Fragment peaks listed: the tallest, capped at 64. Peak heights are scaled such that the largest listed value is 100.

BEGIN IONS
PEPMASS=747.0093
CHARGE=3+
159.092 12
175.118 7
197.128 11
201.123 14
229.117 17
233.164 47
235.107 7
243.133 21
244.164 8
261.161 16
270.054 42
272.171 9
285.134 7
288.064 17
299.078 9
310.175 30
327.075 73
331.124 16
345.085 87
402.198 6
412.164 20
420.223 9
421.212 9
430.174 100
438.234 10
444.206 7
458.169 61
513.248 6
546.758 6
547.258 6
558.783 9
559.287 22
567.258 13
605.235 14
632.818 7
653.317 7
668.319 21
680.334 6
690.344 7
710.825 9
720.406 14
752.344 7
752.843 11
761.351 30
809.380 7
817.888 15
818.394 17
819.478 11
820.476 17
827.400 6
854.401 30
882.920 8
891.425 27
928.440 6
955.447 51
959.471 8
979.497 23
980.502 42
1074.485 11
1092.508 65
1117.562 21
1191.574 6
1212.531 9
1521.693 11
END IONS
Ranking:
#1 C[Pyro-carbamidomethyl]GSGIFITDNVHTWTEQYK	70%
Neutral mass: 2238.006 Da
Peaks accounted for: [(159.092, "W immonium"), (233.164, "int IF-CO"), (261.161, "int IF"), (270.054, "b3-H2O"), (288.064, "b3"), (310.175, "y2"), (327.075, "b4-H2O"), (331.124, "int TDN"), (345.085, "b4"), (420.223, "y3-H2O"), (430.174, "a5"), (438.234, "y3"), (444.206, "int ITDN"), (458.169, "b5"), (546.758, "y8^2+"), (547.258, "y8^2+ isotope"), (605.235, "b6"), (653.317, "y10^2+"), (668.319, "y5"), (680.334, "y17^3+"), (710.825, "y11^2+"), (752.344, "y12-H2O^2+"), (752.843, "y12-NH3^2+"), (761.351, "y12^2+"), (809.380, "y13-NH3^2+"), (817.888, "y13^2+"), (818.394, "y13^2+ isotope"), (854.401, "y6"), (882.920, "y14-NH3^2+"), (891.425, "y14^2+"), (955.447, "y7"), (1092.508, "y8"), (1191.574, "y9"), (1521.693, "y12")]

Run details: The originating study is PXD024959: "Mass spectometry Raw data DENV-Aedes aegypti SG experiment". Species listed for the study: Aedes aegypti and Dengue virus. Digestion was done with trypsin.